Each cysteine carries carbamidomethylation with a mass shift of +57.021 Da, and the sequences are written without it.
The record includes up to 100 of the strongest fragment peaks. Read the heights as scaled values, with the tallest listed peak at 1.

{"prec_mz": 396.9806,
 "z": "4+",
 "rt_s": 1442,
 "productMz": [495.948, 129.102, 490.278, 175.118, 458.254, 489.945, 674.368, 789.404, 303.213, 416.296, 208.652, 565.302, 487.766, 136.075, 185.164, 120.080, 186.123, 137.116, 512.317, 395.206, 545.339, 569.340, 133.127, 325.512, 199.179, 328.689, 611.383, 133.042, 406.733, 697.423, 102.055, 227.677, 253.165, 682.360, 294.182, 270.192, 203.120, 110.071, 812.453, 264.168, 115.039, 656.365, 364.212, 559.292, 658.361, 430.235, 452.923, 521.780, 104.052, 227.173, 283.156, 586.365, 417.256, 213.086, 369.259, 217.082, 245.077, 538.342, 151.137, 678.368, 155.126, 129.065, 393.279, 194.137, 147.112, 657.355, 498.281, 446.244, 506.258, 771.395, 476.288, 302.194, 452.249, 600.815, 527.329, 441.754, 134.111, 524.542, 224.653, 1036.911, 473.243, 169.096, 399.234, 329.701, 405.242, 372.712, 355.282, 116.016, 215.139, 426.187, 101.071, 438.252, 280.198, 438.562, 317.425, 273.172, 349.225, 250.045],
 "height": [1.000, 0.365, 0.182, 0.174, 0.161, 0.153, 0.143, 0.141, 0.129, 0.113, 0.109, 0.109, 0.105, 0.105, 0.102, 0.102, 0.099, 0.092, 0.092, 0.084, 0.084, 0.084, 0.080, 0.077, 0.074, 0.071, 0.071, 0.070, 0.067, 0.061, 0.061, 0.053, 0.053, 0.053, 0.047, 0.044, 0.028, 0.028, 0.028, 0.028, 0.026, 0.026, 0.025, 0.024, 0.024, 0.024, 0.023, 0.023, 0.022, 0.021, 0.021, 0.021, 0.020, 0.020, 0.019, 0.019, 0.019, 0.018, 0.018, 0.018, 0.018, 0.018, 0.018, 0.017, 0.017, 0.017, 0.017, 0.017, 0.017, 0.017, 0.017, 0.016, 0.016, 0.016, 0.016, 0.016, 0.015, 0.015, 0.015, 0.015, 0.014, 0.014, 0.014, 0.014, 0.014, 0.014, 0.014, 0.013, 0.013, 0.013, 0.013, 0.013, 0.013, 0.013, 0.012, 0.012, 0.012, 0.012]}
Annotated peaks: E immonium = 102.055, y1 = 175.118, a2 = 185.164, int GK = 186.123, y3^2+ = 208.652, int DE-CO = 217.082, int DE = 245.077, y4-H2O^2+ = 264.168, int LR = 270.192, y4^2+ = 273.172, y2 = 303.213, y8^3+ = 325.512, y5-H2O^2+ = 328.689, b3 = 369.259, y6^2+ = 395.206, int RIE = 399.234, y3 = 416.296, y11^3+ = 458.254, y8^2+ = 487.766, y12^3+ = 495.948, int LRIE = 512.317, y4-H2O = 527.329, y4 = 545.339, b5 = 611.383, y5-H2O = 656.365, y5-NH3 = 657.355, y11-NH3^2+ = 678.368, y6-H2O = 771.395, y6 = 789.404
Peptide call: VLRIEGKDEEIKR (99%)
Molecular formula: C68H121N21O22; Mass error: -3.9 ppm; Intensity explained: 51%; Bonds covered: 9 of 12; Protein match: Leucine zipper protein 1 (LUZP1, Q86V48); Position in protein: 72-84; Species: Homo sapiens; Neutral mass: 1583.893 Da; Stretches of unproven order: I4-E5, G6-K7, D8-E9

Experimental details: Sample: Homo sapiens. Experimental condition: extract: whole proteome; method: triplex SILAC (light/medium/heavy), basic reversed-phase fractionation, Q Exactive; silac mix: light lenalidomide 1 uM, medium lenalidomide 10 uM, heavy DMSO; fraction: 20. Proteins were cut into peptides with trypsin. Fragment ions were generated by HCD.